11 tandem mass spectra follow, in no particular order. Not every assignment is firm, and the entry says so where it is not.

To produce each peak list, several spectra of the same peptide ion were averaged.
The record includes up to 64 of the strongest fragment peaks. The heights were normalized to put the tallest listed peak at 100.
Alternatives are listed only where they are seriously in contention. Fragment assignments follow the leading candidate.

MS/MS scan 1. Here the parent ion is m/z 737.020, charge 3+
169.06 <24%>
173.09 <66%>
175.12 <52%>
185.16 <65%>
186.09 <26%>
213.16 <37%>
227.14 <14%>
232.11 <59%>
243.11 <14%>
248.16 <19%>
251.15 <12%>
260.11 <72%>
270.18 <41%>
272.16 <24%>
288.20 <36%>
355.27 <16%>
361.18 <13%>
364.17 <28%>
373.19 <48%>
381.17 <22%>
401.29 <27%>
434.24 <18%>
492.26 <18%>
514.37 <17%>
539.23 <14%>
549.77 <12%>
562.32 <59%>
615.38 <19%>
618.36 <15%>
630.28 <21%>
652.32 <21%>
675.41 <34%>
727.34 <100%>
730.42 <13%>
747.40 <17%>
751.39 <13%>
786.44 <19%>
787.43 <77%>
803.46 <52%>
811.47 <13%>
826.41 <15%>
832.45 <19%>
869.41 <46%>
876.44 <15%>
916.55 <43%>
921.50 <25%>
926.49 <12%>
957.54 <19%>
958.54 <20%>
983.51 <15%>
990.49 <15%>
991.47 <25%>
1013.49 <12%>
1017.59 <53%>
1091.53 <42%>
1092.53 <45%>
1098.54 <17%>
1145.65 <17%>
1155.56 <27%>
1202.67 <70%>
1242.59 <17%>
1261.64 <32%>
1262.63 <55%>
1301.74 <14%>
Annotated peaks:
| m/z | ion |
|---|---|
| 175.12 | y1 |
| 288.20 | y2 |
| 401.29 | y3 |
| 514.37 | y4 |
| 811.47 | y6 |
| 926.49 | y7 |
| 983.51 | y8 |
| 492.26 | y8²⁺ |
| 1098.54 | y9 |
| 549.77 | y9²⁺ |
| 1155.56 | y10 |
| 1242.59 | y11 |
| 381.17 | b3 |
| 539.23 | b5 |
| 652.32 | b6 |
| 751.39 | b7 |
Plausible peptides:
#1 WGHSAIVN[Deamidated]TSGN[Deamidated]GDC[Carbamidomethyl]HIILR (99%)
Calculated monoisotopic mass: 2208.0382 Da
Species: Escherichia coli

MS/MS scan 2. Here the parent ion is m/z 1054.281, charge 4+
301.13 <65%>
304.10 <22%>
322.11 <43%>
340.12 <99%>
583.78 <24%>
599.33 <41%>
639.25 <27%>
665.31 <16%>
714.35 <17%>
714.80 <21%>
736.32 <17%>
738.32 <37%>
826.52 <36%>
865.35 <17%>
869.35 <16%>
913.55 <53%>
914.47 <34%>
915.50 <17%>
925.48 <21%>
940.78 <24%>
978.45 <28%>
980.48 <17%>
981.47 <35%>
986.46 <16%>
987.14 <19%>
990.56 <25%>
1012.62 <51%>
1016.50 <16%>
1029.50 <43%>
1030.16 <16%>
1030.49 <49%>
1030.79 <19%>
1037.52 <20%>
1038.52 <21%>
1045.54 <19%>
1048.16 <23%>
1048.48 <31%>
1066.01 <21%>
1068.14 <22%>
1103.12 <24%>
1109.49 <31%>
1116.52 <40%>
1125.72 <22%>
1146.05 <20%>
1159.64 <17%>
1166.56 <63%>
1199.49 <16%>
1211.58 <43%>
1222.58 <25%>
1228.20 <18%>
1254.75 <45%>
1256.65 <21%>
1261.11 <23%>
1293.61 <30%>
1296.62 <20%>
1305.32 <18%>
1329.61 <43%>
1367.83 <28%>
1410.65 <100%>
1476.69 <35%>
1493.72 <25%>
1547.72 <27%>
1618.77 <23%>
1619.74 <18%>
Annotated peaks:
| m/z | ion |
|---|---|
| 826.52 | y8 |
| 913.55 | y9 |
| 1012.62 | y10 |
| 1125.72 | y11 |
| 1254.75 | y12 |
| 1367.83 | y13 |
| 1103.12 | y21²⁺ |
| 1159.64 | y22²⁺ |
| 1228.20 | y23²⁺ |
| 1305.32 | y37³⁺ |
| 301.13 | b2 |
| 1030.49 | b28³⁺ |
| 1068.14 | b29³⁺ |
| 1199.49 | b10-H2O |
Plausible peptides:
#1 YHM[Oxidation]GFSSDFQ[Deamidated]TDGGLVHLALAFNPSHLEIVSPVVIGSVR (50%)
#2 YHM[Oxidation]GFSSDFQTDGGLVHLALAFN[Deamidated]PSHLEIVSPVVIGSVR (40%)
Species: Escherichia coli

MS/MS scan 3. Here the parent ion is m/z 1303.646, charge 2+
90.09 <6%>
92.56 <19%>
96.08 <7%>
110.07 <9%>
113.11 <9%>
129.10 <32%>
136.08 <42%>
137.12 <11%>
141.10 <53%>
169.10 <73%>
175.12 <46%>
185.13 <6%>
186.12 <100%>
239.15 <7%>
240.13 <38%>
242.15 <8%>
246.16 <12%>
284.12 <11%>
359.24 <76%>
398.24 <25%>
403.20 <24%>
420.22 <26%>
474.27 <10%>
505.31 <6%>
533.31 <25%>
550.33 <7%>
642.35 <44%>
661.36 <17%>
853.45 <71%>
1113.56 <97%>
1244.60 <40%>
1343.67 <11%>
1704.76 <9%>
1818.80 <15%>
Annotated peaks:
| m/z | ion |
|---|---|
| 175.12 | y1 |
| 246.16 | y2 |
| 359.24 | y3 |
| 474.27 | y4 |
| 642.35 | y6 |
| 853.45 | y8 |
| 1113.56 | y10 |
| 1244.60 | y11 |
| 1343.67 | y12 |
| 141.10 | int. PA-CO |
| 169.10 | int. PA |
| 185.13 | int. IA |
| 242.15 | int. LQ |
| 284.12 | int. PAD |
| 136.08 | imm(Y) |
Plausible peptides:
#1 YAKLQKNEC[Carbamidomethyl]QVMPYPNPADIAR (90%)
Calculated monoisotopic mass: 2605.2781 Da
Species: Escherichia coli

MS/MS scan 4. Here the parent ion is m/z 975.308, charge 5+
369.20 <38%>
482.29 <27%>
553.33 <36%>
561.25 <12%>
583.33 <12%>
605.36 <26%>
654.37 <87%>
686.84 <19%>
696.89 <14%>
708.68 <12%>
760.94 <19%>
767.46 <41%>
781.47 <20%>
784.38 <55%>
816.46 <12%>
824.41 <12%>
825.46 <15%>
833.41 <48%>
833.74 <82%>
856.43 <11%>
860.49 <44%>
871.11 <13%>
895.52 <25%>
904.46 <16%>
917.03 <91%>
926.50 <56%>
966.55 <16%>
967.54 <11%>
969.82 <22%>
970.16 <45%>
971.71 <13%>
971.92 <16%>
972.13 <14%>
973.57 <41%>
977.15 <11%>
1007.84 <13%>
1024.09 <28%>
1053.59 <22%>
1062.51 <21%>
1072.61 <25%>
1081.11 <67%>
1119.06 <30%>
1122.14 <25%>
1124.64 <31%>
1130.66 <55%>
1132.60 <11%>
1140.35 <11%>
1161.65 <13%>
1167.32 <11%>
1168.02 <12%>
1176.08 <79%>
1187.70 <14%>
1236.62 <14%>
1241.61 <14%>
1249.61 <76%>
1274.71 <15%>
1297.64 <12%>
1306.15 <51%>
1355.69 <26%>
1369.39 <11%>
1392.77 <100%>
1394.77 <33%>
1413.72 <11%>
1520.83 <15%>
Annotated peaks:
| m/z | ion |
|---|---|
| 369.20 | y3 |
| 482.29 | y4 |
| 553.33 | y5 |
| 654.37 | y6 |
| 767.46 | y7 |
| 895.52 | y8 |
| 966.55 | y9 |
| 1053.59 | y10 |
| 1392.77 | y13 |
| 696.89 | y13²⁺ |
| 760.94 | y14²⁺ |
| 860.49 | y16²⁺ |
| 917.03 | y17²⁺ |
| 973.57 | y18²⁺ |
| 1024.09 | y19²⁺ |
| 1187.70 | y22²⁺ |
| 561.25 | b4 |
| 686.84 | b12²⁺ |
| 1062.51 | b21²⁺ |
| 708.68 | b21³⁺ |
| 1119.06 | b22²⁺ |
| 833.74 | b24³⁺ |
| 904.46 | b26³⁺ |
| 816.46 | y15-NH3²⁺ |
| 1072.61 | y20-H2O²⁺ |
| 1122.14 | y21-H2O²⁺ |
| 1297.64 | b25-H2O²⁺ |
| 971.71 | precursor-H2O⁵⁺ |
| 971.92 | precursor-H2O⁵⁺ isotope |
| 972.13 | precursor-H2O⁵⁺ 2nd isotope |
Plausible peptides:
#1 WKMDGNKQEAALGAGAAHSEALN[Deamidated]FIVN[Deamidated]TILAQKPELSAQLTAIGHR (70%)
#2 WKMDGN[Deamidated]KQEAALGAGAAHSEALN[Deamidated]FIVNTILAQKPELSAQLTAIGHR (15%)
Species: Escherichia coli

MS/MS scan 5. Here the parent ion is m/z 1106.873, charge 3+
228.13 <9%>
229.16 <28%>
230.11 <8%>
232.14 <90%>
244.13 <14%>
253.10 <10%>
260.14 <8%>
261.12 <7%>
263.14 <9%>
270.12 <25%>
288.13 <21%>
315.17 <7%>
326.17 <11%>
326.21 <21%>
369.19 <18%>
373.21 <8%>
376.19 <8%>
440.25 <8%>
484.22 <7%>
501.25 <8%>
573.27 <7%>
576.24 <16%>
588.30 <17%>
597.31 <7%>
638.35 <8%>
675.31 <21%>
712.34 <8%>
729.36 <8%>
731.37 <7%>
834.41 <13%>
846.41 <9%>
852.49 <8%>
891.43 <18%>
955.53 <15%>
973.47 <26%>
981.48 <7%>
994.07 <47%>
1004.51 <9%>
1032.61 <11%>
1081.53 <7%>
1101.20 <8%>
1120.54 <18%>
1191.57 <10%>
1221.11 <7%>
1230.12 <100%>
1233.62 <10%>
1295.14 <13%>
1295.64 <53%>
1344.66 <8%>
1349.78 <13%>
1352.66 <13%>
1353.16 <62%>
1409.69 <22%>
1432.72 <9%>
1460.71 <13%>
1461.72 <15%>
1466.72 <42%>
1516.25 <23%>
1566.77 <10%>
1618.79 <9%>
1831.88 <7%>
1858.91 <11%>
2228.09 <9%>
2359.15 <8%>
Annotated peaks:
| m/z | ion |
|---|---|
| 232.14 | y2 |
| 576.24 | y6 |
| 675.31 | y7 |
| 973.47 | y11 |
| 1120.54 | y12 |
| 1191.57 | y13 |
| 1460.71 | y16 |
| 1618.79 | y18 |
| 1295.14 | y27²⁺ |
| 1352.66 | y28²⁺ |
| 1466.72 | y30²⁺ |
| 1516.25 | y31²⁺ |
| 1566.77 | y32²⁺ |
| 288.13 | b2 |
| 1858.91 | b17 |
| 1221.11 | y26-NH3²⁺ |
| 270.12 | b2-H2O |
| 369.19 | b3-H2O |
| 484.22 | b4-H2O |
| 597.31 | b5-H2O |
| 712.34 | b6-H2O |
| 260.14 | a2 |
| 1101.20 | precursor-NH3³⁺ |
| 244.13 | int. ATA |
| 1461.72 | y16 isotope |
Plausible peptides:
#1 WTVN[Deamidated]LDMPSLSLRGESAPATAFGAAVVGGDN[Deamidated]GR (90%)
Calculated monoisotopic mass: 3317.5987 Da

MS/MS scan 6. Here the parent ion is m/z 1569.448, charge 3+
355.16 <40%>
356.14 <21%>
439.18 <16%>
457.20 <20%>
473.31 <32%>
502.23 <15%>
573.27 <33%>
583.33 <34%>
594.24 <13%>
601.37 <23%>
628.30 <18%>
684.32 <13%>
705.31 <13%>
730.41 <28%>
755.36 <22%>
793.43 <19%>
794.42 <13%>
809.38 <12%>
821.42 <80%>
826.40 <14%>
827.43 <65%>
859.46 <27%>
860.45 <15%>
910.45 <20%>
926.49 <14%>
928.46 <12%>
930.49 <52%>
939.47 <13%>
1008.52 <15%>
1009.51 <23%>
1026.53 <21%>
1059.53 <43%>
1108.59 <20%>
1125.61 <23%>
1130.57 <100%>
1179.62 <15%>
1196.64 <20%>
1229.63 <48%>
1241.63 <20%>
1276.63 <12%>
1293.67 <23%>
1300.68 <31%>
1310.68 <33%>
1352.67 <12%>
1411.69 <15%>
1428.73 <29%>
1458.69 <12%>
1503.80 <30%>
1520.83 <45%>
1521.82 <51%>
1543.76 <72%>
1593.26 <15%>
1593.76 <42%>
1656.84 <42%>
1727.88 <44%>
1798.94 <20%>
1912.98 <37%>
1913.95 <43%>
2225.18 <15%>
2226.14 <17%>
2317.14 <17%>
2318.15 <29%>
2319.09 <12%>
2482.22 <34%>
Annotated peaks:
| m/z | ion |
|---|---|
| 473.31 | y5 |
| 601.37 | y6 |
| 730.41 | y7 |
| 859.46 | y8 |
| 930.49 | y9 |
| 1059.53 | y10 |
| 1130.57 | y11 |
| 1229.63 | y12 |
| 1300.68 | y13 |
| 1428.73 | y14 |
| 1543.76 | y15 |
| 1656.84 | y16 |
| 1727.88 | y17 |
| 1798.94 | y18 |
| 1912.98 | y19 |
| 2482.22 | y24 |
| 1241.63 | y24²⁺ |
| 1593.76 | y30²⁺ |
| 1026.53 | b10 |
| 1125.61 | b11 |
| 1196.64 | b12 |
| 1310.68 | b13 |
| 1520.83 | b15 |
| 1411.69 | y14-NH3 |
| 910.45 | b9-NH3 |
| 1008.52 | b10-H2O |
| 1009.51 | b10-NH3 |
| 1108.59 | b11-NH3 |
| 1179.62 | b12-NH3 |
| 1293.67 | b13-NH3 |
| 1503.80 | b15-NH3 |
| 356.14 | int. PEQ[Deamidated] |
| 457.20 | int. PEET |
| 684.32 | int. PEETIN |
| 860.45 | y8 isotope |
| 1521.82 | b15 isotope |
| 1913.95 | y19 isotope |
Plausible peptides:
#1 WQTGLNGGLVVANPIPEQ[Deamidated]FAMPEETINAAIDQAVAEAEEQGVIGK (55%)
#2 WQTGLNGGLVVANPIPEQFAMPEETIN[Deamidated]AAIDQAVAEAEEQGVIGK (25%)
#3 WQTGLNGGLVVAN[Deamidated]PIPEQFAMPEETINAAIDQAVAEAEEQGVIGK (5%)

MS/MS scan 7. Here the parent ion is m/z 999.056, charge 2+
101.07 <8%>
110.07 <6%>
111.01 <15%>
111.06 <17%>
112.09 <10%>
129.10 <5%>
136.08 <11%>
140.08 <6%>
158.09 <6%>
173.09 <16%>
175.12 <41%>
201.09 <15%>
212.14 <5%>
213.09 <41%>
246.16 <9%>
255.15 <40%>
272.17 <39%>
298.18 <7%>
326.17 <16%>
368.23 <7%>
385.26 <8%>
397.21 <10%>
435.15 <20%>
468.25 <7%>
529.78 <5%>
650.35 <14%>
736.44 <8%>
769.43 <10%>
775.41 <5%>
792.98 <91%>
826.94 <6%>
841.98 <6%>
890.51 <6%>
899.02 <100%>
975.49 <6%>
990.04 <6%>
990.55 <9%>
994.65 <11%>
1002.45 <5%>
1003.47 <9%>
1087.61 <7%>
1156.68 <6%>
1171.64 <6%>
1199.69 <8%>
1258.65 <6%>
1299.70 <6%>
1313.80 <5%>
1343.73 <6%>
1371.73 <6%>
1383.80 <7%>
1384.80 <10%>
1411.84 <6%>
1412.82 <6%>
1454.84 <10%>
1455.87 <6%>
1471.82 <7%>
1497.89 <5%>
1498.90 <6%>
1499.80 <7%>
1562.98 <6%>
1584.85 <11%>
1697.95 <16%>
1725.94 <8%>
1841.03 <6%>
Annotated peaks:
| m/z | ion |
|---|---|
| 175.12 | y1 |
| 272.17 | y2 |
| 385.26 | y3 |
| 994.65 | y9 |
| 1562.98 | y15 |
| 899.02 | y17²⁺ |
| 201.09 | b2 |
| 435.15 | b4 |
| 1003.47 | b10 |
| 1258.65 | b13 |
| 1371.73 | b14 |
| 1499.80 | b15 |
| 1725.94 | b17 |
| 158.09 | y1-NH3 |
| 255.15 | y2-NH3 |
| 368.23 | y3-NH3 |
| 841.98 | y16-NH3²⁺ |
| 890.51 | y17-NH3²⁺ |
| 173.09 | a2 |
| 975.49 | a10 |
| 1343.73 | a14 |
| 1697.95 | a17 |
| 990.04 | precursor-H2O²⁺ |
| 990.55 | precursor-NH3²⁺ |
| 101.07 | imm(Q) |
| 112.09 | imm(R-NH3) |
Plausible peptides:
#1 AEPDIAALAELAALQLLPR and a sodium ion in place of a proton (+21.982 Da), position not fixed by the fragments (99%)
Species: Escherichia coli

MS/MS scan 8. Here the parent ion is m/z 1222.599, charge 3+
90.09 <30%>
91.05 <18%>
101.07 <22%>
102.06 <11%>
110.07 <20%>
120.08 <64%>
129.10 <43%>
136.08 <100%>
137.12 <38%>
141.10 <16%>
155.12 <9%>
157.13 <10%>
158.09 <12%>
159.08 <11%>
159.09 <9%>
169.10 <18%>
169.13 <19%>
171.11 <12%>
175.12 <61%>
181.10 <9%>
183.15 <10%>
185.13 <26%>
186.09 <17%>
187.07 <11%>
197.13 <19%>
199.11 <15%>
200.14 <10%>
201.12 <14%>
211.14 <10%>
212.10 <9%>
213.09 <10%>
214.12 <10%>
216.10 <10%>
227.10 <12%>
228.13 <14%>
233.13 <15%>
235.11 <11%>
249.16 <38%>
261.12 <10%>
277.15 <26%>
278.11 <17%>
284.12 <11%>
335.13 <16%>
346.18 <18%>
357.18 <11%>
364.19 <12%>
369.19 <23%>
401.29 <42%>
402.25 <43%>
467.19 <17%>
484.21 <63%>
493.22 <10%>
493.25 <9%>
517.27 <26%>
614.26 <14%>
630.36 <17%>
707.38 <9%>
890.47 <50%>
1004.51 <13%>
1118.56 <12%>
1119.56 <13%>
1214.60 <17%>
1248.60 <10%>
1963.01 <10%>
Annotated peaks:
| m/z | ion |
|---|---|
| 175.12 | y1 |
| 402.25 | y3 |
| 517.27 | y4 |
| 630.36 | y5 |
| 890.47 | y7 |
| 1004.51 | y8 |
| 277.15 | b2 |
| 364.19 | b3 |
| 158.09 | y1-NH3 |
| 346.18 | b3-H2O |
| 493.25 | b4-H2O |
| 707.38 | b6-H2O |
| 249.16 | a2 |
| 357.18 | int. LDQ |
| 493.22 | int. PTMY |
| 101.07 | imm(Q) |
| 102.06 | imm(E) |
| 120.08 | imm(F) |
| 136.08 | imm(Y) |
Plausible peptides:
#1 YLSFLTLKPTMYIANVNEDGFEN[Deamidated]NPYLDQVR (70%)
#2 YLSFLTLKPTMYIAN[Deamidated]VNEDGFENNPYLDQVR (10%)
#3 YLSFLTLKPTMYIANVN[Deamidated]EDGFENNPYLDQVR (5%)
Species: Escherichia coli

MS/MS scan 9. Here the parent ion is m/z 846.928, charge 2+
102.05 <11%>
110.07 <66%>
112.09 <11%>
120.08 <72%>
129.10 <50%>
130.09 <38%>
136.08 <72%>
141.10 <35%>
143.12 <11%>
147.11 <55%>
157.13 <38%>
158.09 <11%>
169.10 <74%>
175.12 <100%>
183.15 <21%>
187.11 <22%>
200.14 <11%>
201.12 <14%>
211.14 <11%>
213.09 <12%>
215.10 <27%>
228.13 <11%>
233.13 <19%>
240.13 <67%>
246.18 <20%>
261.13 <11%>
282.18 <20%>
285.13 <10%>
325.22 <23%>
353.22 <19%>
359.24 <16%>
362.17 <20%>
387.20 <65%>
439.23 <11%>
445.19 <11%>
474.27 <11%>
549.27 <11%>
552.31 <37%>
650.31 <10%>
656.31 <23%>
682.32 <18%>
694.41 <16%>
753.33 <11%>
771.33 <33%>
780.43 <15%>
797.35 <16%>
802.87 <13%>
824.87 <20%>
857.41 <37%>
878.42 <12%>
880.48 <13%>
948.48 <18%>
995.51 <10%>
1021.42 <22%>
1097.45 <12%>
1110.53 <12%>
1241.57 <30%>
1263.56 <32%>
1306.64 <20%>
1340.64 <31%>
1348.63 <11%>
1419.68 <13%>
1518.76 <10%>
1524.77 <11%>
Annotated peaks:
| m/z | ion |
|---|---|
| 147.11 | y1 |
| 246.18 | y2 |
| 694.41 | y6 |
| 880.48 | y8 |
| 995.51 | y9 |
| 1110.53 | y10 |
| 1241.57 | y11 |
| 1340.64 | y12 |
| 1524.77 | y14 |
| 169.10 | b2 |
| 240.13 | b3 |
| 353.22 | b4 |
| 1263.56 | b12 |
| 129.10 | y1-H2O |
| 130.09 | y1-NH3 |
| 141.10 | a2 |
| 325.22 | a4 |
| 282.18 | int. PAI |
Plausible peptides:
#1 APAIVMDDADLELAVK + a sodium ion in place of a proton (+21.982 Da) (site open) (75%)
#2 APAIVMDDADIELAVK with a sodium ion in place of a proton (+21.982 Da) (unlocalised) (20%)

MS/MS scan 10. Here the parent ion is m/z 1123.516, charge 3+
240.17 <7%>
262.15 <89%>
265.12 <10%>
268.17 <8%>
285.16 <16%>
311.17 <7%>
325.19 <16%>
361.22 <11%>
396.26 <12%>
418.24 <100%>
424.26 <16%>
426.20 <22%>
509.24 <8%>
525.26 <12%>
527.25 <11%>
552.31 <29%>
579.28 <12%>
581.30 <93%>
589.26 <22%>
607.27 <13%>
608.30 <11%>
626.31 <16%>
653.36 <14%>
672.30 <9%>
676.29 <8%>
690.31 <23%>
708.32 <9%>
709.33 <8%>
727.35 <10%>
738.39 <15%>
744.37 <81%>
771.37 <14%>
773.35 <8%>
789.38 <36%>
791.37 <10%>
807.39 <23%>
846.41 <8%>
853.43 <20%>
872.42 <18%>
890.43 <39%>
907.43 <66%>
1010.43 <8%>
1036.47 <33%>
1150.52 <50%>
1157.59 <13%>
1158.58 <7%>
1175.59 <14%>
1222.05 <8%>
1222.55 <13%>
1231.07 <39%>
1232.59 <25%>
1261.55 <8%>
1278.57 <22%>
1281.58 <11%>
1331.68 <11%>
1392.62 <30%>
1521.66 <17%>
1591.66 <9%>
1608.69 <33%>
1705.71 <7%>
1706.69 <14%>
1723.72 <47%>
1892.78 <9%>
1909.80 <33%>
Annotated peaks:
| m/z | ion |
|---|---|
| 262.15 | y2 |
| 361.22 | y3 |
| 418.24 | y4 |
| 581.30 | y5 |
| 744.37 | y6 |
| 907.43 | y7 |
| 1036.47 | y8 |
| 1150.52 | y9 |
| 1278.57 | y10 |
| 1392.62 | y11 |
| 1521.66 | y12 |
| 1608.69 | y13 |
| 1723.72 | y14 |
| 1909.80 | y15 |
| 1231.07 | y21²⁺ |
| 1281.58 | y22²⁺ |
| 265.12 | b2 |
| 607.27 | b6 |
| 708.32 | b7 |
| 807.39 | b8 |
| 1175.59 | b12 |
| 1331.68 | b14 |
| 1261.55 | y10-NH3 |
| 1591.66 | y13-NH3 |
| 1705.71 | y14-H2O |
| 1706.69 | y14-NH3 |
| 1892.78 | y15-NH3 |
| 1010.43 | y16-H2O²⁺ |
| 1222.05 | y21-H2O²⁺ |
| 1222.55 | y21-NH3²⁺ |
| 589.26 | b6-H2O |
| 690.31 | b7-H2O |
| 789.38 | b8-H2O |
| 890.43 | b9-H2O |
| 1157.59 | b12-H2O |
| 1158.58 | b12-NH3 |
| 579.28 | a6 |
| 268.17 | int. PGI |
| 285.16 | int. GVQ |
| 325.19 | int. PGIG |
| 424.26 | int. PGIGV |
| 552.31 | int. PGIGVQ |
| 709.33 | b7 isotope |
Plausible peptides:
#1 YTN[Deamidated]GGLTVTPGIGVQWN[Deamidated]SENQNEYYYGVSR (99%)
Calculated monoisotopic mass: 3367.5269 Da
Species: Escherichia coli

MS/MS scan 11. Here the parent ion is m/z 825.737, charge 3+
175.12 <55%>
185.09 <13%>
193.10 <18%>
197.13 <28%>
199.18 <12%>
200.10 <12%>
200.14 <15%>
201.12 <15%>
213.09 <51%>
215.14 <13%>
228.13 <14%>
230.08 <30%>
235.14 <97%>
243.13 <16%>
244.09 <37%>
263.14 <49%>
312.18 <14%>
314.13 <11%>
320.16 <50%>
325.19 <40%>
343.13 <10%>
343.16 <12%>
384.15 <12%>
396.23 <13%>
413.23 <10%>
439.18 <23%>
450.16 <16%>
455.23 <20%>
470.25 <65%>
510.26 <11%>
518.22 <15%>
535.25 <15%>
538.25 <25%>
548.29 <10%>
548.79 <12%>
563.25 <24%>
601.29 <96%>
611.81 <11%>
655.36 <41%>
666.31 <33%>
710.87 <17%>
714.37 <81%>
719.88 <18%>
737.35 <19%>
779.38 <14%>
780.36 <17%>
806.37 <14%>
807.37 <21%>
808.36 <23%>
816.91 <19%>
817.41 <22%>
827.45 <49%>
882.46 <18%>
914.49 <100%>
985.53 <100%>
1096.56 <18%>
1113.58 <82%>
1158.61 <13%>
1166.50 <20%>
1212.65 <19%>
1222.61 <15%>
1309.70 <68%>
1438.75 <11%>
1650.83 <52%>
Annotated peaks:
| m/z | ion |
|---|---|
| 175.12 | y1 |
| 312.18 | y2 |
| 413.23 | y3 |
| 470.25 | y4 |
| 601.29 | y5 |
| 714.37 | y6 |
| 827.45 | y7 |
| 914.49 | y8 |
| 985.53 | y9 |
| 1113.58 | y10 |
| 1212.65 | y11 |
| 1309.70 | y12 |
| 655.36 | y12²⁺ |
| 1438.75 | y13 |
| 719.88 | y13²⁺ |
| 1650.83 | y15 |
| 882.46 | y16²⁺ |
| 263.14 | b2 |
| 320.16 | b3 |
| 1166.50 | b10 |
| 1096.56 | y10-NH3 |
| 548.29 | y10-H2O²⁺ |
| 548.79 | y10-NH3²⁺ |
| 710.87 | y13-H2O²⁺ |
| 816.91 | y15-H2O²⁺ |
| 817.41 | y15-NH3²⁺ |
| 807.37 | b7-H2O |
| 808.36 | b7-NH3 |
| 235.14 | a2 |
| 185.09 | int. PD-CO |
| 197.13 | int. PV |
| 200.10 | int. QA |
| 200.14 | int. NI-CO |
| 201.12 | int. SL |
| 213.09 | int. PD |
| 228.13 | int. NI |
| 230.08 | int. N[Deamidated]N |
| 325.19 | int. NIP |
| 343.16 | int. N[Deamidated]NI |
| 384.15 | int. YGY |
| 396.23 | int. PVQA |
| 439.18 | int. PDEP |
| 450.16 | int. GYN[Deamidated]N |
| 538.25 | int. PDEPV |
| 666.31 | int. PDEPVQ |
Plausible peptides:
#1 VYGYN[Deamidated]NIPDEPVQASLIMGTHR (50%)
#2 VYGYNN[Deamidated]IPDEPVQASLIMGTHR (45%)
Species: Escherichia coli

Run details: Source species: Escherichia coli. Fragmentation type: HCD.